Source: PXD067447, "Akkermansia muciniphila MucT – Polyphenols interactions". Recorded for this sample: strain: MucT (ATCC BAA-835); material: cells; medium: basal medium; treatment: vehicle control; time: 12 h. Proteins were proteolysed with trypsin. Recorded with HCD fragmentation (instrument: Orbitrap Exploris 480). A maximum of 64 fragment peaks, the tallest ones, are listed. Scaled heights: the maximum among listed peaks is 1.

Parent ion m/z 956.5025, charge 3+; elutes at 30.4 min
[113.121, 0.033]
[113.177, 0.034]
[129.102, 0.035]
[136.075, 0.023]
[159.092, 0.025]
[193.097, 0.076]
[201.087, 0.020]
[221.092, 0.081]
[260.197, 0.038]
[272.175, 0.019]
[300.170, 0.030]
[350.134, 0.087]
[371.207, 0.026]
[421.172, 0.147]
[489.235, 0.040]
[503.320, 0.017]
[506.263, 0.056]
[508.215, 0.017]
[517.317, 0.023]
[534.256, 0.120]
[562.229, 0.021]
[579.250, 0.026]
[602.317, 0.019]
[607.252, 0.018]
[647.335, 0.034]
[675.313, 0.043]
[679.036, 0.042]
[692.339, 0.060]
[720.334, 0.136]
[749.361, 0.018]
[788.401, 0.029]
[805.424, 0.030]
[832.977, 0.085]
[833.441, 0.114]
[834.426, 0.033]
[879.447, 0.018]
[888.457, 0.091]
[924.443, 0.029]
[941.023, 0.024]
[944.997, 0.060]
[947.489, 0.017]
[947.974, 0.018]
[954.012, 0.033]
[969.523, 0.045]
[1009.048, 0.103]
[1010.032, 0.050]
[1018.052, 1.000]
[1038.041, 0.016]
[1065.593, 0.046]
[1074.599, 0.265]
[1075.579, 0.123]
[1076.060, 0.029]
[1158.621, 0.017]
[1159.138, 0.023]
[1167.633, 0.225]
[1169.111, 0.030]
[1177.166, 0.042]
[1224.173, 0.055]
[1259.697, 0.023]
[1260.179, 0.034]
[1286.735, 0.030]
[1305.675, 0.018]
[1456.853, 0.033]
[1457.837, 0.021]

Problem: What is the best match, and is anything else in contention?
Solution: GYEALWLPGTDHAGIATQVRVEKDLK, probability 90%

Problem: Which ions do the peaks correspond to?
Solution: 1018.052 = y19²⁺, 1074.599 = y20²⁺, 1167.633 = y21²⁺, 421.172 = b4, 720.334 = b6, 534.256 = b5, 1009.048 = y19-H2O²⁺, 350.134 = b3, 832.977 = y15²⁺, 221.092 = b2, 193.097 = a2, 692.339 = a6, 506.263 = a5, 1224.173 = y22²⁺, 1065.593 = y20-H2O²⁺, 969.523 = y18²⁺, 260.197 = y2, 129.102 = y1-H2O, 1456.853 = y13, 1286.735 = y11, 300.170 = LW internal, 371.207 = ALW internal, 579.250 = PGTDHA internal, 159.092 = imm W, 941.023 = y17²⁺, 136.075 = imm Y, 1259.697 = y23²⁺, 201.087 = EA internal, 272.175 = LW-CO internal, 508.215 = PGTDH internal, 503.320 = y4, 1158.621 = y21-H2O²⁺

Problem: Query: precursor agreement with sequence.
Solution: The mass error is -4.2 ppm, as the calculated m/z is 956.5065.

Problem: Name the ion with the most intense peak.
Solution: The ion y19²⁺ gives the peak at m/z 1018.052; it corresponds to the last 19 residues (PGTDHAGIATQVRVEKDLK), charge 2+.

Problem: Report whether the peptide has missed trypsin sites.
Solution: Missed after R20 and K23; count 2.

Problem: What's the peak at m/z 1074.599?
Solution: Peak m/z 1074.599 -> y20²⁺: the last 20 residues (LPGTDHAGIATQVRVEKDLK), charge 2+.